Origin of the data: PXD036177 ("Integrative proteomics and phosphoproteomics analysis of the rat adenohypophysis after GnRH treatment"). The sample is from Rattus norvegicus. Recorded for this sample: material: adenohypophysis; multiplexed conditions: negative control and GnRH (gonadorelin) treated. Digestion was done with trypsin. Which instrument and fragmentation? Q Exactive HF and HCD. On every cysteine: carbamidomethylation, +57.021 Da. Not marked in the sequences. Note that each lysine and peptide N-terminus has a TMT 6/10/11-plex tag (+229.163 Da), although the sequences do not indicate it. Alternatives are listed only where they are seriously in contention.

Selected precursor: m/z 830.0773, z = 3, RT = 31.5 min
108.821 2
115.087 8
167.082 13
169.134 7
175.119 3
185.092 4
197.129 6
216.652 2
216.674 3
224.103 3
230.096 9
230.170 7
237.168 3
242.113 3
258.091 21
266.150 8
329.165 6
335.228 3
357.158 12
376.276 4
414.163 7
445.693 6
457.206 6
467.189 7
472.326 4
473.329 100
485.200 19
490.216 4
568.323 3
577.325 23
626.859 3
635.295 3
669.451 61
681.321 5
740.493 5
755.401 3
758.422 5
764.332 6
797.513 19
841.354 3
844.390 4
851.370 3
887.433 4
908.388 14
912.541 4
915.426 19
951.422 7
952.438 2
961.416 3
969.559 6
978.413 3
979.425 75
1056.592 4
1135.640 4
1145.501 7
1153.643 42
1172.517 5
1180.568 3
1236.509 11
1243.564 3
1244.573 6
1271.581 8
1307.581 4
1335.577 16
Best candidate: M[Oxidation]EEESGAPCVPSGN[Deamidated]GAPVPK, probability 0.99
Modified residues: oxidation on M1 and deamidation on N14
Molecular formula: C99[13C]8H172N24[15N]2O37S2
Monoisotopic mass: 2487.2027 Da
Precursor error: +3.0 ppm
Bonds covered: 15 of 19
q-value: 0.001
Taxon: Rattus norvegicus
Labelled peaks:
376.276 → y1
473.329 → y2
237.168 → y2^2
669.451 → y4
335.228 → y4^2
740.493 → y5
797.513 → y6
912.541 → y7
969.559 → y8
1056.592 → y9
1153.643 → y10
577.325 → y10^2
626.859 → y11^2
755.401 → y13^2
635.295 → b3
764.332 → b4
851.370 → b5
908.388 → b6
979.425 → b7
1236.509 → b9
1335.577 → b10
1135.640 → y10-H2O
568.323 → y10-H2O^2
844.390 → b6-CH4SO
915.426 → b7-CH4SO
961.416 → b7-H2O
1172.517 → b9-CH4SO
1271.581 → b10-CH4SO
1307.581 → a10
167.082 → int(PS-H2O)
169.134 → int(VP-CO)
185.092 → int(PS)
197.129 → int(VP)
224.103 → int(PSG-H2O)
230.096 → int(PC-CO)
242.113 → int(PSG)
258.091 → int(PC)
357.158 → int(PCV)
414.163 → int(PSGN[Deamidated]G)
485.200 → int(PSGN[Deamidated]GA)
230.170 → tag ion